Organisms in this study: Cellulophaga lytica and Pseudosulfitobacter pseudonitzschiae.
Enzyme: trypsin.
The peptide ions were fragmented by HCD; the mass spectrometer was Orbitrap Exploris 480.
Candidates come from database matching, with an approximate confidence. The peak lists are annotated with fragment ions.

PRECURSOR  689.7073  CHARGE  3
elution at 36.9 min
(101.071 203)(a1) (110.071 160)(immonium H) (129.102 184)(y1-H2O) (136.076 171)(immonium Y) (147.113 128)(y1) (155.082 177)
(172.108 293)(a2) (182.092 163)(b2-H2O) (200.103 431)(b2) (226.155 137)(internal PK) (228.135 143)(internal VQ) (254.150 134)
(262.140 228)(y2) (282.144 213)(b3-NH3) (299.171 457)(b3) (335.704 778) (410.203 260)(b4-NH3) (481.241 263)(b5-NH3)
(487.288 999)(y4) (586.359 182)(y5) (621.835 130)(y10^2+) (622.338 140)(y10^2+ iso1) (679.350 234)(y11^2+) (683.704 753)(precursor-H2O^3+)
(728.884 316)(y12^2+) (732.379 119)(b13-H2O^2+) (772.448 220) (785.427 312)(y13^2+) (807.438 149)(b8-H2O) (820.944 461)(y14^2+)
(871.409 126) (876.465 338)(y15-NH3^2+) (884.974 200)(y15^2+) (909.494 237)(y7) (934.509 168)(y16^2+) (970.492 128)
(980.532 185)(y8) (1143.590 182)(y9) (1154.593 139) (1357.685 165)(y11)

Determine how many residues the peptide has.
Residues: 18.

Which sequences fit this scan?
QAVQALVDVYAHWVPKDK (confident)

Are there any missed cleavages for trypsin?
Yes; the enzyme missed 1, after K16.

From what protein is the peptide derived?
UDP-glucose 6-dehydrogenase (Celly_1354, F0RHE0, Cellulophaga lytica), residues 191 to 208.

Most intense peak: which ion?
Assignment for m/z 487.288: y4, i.e. the last 4 residues (PKDK), charge 1+.

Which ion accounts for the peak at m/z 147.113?
That peak, m/z 147.113, is y1: the last residue (K), charge 1+.